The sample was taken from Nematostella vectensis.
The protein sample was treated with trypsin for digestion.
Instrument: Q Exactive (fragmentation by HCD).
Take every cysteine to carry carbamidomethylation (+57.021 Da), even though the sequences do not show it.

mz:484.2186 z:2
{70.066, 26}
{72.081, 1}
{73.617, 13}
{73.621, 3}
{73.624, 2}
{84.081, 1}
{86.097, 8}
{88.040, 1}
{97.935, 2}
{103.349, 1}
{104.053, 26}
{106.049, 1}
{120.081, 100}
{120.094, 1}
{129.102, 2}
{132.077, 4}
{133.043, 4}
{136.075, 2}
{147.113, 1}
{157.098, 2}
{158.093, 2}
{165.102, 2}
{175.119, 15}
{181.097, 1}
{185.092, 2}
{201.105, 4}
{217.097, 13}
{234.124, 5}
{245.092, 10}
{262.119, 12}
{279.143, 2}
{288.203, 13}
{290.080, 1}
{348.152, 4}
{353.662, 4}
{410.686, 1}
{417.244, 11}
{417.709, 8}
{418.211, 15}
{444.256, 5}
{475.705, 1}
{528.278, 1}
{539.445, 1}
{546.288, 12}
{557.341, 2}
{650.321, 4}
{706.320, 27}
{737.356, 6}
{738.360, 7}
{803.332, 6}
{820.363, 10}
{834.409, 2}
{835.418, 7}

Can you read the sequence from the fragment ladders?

The precursor at m/z 484.2186 with charge 2+ has a neutral mass of 966.423 Da.

Reading from the C-terminal end, the y series starts at water plus a proton (19.018):
y1 175.119: +156.101 = R
y2 288.203: +113.084 = L/I
y3 417.244: +129.041 = E
y4 546.288: +129.044 = E
y5 706.320: +160.032 = C(+57.02)
y6 820.363: +114.043 = N
What remains between the final y ion and the whole peptide (MH+)? 147.07 = F

The match is FNCEELR (calculated mass 966.423 Da). Caveat: nothing in these steps tells L from I.

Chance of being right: 99%
Marked peaks: 120.081 immonium F, 706.320 y5, 175.119 y1, 288.203 y2, 262.119 b2, 546.288 y4, 417.244 y3, 820.363 y6, 245.092 b2-NH3, 86.097 immonium L/I, 803.332 y6-NH3, 234.124 a2, 133.043 immonium C(cam), 353.662 y5^2, 158.093 y1-NH3, 290.080 internal CE, 475.705 prec-NH3^2, 410.686 y6^2, 528.278 y4-H2O